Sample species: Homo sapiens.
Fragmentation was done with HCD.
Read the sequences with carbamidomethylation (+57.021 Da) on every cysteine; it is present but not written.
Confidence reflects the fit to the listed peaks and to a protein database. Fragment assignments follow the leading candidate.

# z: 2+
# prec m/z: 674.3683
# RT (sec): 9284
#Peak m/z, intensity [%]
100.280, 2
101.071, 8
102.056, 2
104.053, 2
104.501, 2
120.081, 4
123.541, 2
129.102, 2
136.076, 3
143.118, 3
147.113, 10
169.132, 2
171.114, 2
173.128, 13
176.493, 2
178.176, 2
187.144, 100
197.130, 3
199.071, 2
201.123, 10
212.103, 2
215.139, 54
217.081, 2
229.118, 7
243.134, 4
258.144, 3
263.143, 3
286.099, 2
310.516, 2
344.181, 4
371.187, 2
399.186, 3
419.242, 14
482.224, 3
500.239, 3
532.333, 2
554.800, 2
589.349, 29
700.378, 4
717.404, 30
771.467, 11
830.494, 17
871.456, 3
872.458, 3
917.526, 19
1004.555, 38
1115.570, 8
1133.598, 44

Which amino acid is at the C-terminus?
Residue: methionine (M).

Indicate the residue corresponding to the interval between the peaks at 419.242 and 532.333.
Subtraction gives 113.091, which matches the residue mass of leucine or isoleucine (L/I) (113.084).

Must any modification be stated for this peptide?
None.

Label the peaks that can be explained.
101.071 (immonium Q), 102.056 (immonium E), 104.053 (immonium M), 143.118 (internal GL-CO), 171.114 (internal GL), 173.128 (internal SI-CO), 187.144 (a2), 197.130 (b2-H2O), 199.071 (internal ES-H2O), 201.123 (internal SI), 215.139 (b2), 217.081 (internal ES), 243.134 (internal LE), 263.143 (y2), 344.181 (b3), 419.242 (y3), 500.239 (b5-H2O), 532.333 (y4), 589.349 (y5), 700.378 (y6-NH3), 717.404 (y6), 830.494 (y7), 917.526 (y8), 1004.555 (y9), 1133.598 (y10)

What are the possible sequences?
TLESSIQGLRIM (0.99)